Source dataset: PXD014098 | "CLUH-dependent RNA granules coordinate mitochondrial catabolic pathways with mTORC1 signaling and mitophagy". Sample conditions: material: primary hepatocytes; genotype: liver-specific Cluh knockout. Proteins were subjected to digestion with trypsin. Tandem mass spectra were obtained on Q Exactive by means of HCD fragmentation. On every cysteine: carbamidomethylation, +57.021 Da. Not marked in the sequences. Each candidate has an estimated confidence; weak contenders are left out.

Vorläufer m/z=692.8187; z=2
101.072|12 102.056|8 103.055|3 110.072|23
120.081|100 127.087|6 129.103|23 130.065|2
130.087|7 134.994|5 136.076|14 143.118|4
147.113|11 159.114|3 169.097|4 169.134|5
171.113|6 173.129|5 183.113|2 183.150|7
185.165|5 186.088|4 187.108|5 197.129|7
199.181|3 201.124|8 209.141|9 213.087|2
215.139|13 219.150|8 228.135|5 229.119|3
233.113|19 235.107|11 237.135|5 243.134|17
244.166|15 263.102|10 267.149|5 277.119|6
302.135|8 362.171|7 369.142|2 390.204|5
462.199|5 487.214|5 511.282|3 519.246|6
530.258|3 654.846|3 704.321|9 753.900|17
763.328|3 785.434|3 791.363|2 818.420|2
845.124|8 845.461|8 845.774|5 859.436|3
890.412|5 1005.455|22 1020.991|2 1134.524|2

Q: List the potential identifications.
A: IEFEGQSVDFVD
How sure: 99%

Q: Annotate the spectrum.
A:
233.113	y2 +VD
243.134	b2 +IE
390.204	b3 +F
519.246	b4 +E
704.321	b6 +GQ
791.363	b7 +S
1005.455	b9 +VD
362.171	y3-H2O
215.139	a2
302.135	SVD internal
462.199	FEGQ internal
101.072	imm. Q
102.056	imm. E
120.081	imm. F